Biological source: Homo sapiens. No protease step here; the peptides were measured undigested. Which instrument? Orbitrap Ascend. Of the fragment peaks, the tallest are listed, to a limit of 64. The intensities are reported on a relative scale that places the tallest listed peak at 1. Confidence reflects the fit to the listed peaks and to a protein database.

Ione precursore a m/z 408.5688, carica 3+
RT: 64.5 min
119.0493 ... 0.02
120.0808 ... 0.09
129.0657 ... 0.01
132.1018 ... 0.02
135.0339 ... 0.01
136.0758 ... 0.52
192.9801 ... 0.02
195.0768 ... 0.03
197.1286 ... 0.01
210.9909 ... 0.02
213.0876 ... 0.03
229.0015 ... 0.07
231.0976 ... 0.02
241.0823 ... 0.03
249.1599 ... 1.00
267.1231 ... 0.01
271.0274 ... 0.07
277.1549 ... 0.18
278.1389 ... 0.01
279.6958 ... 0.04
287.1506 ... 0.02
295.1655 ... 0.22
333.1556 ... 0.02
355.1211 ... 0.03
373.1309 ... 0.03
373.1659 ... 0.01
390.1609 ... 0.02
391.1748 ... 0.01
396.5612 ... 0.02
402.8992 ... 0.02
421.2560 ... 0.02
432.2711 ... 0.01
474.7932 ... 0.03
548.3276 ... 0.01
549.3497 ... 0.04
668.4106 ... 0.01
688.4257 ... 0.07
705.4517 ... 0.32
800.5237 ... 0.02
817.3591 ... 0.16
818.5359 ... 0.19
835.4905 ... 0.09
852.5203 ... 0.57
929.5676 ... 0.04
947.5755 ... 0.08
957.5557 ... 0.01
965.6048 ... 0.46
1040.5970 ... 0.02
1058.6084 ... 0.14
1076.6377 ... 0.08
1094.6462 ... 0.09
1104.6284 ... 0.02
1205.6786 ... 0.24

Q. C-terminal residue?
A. Phenylalanine (F).

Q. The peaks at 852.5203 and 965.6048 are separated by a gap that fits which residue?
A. They sit 113.0845 apart, and that matches leucine or isoleucine (L/I) (residue mass 113.0841).

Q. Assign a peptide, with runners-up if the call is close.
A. EEIFRKVRF - 99%

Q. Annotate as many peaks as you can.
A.
y3 421.2560
y4 549.3497
y5 705.4517
y6 852.5203
y7 965.6048
y8 1094.6462
b8 1058.6084
y5-NH3 688.4257
y6-NH3 835.4905
y7-NH3++ 474.7932
y8-H2O 1076.6377
b2-H2O 241.0823
b8-H2O 1040.5970
a2 231.0976
int FRK 432.2711
Imm-F 120.0808